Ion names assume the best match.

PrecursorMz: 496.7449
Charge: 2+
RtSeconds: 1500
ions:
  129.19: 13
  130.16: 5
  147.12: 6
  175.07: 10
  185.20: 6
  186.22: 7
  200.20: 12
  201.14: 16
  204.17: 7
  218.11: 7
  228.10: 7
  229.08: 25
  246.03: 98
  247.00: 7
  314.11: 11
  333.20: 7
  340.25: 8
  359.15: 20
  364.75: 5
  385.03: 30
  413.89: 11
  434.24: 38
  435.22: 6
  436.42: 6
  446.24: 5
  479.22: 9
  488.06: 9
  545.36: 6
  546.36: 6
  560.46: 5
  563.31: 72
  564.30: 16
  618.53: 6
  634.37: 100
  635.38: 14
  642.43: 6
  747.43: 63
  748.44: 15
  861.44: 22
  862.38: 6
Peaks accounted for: 634.37 y6+ | 246.03 b2+ | 563.31 y5+ | 747.43 y7+ | 434.24 y4+ | 229.08 b2-NH3+ | 861.44 y8+ | 359.15 b3+ | 564.30 y5+ isotope | 748.44 y7+ isotope | 635.38 y6+ isotope | 175.07 y1+ | 488.06 p-H2O++ | 333.20 y3+ | 228.10 b2-H2O+ | 218.11 a2+ | 435.22 y4+ isotope | 545.36 y5-H2O+ | 862.38 y8+ isotope | 642.43 b6-H2O+
Peptide call: MNLAETGTR
Probability correct: 99%
Theoretical neutral mass: 991.4757 Da
Error: -0.4 ppm
Bond coverage: 7 of 8
Measured neutral mass: 991.475 Da
Order not fixed by the main ion series: G7-T8

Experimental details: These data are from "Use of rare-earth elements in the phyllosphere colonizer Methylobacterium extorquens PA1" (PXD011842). Taxon: Methylorubrum extorquens PA1. Sample details: strain: PA1; material: bacterial cells. Peptides were produced with trypsin as the protease. Run on Orbitrap Fusion, fragmented with HCD. Low-resolution MS/MS; allow 0.5 m/z on fragment masses.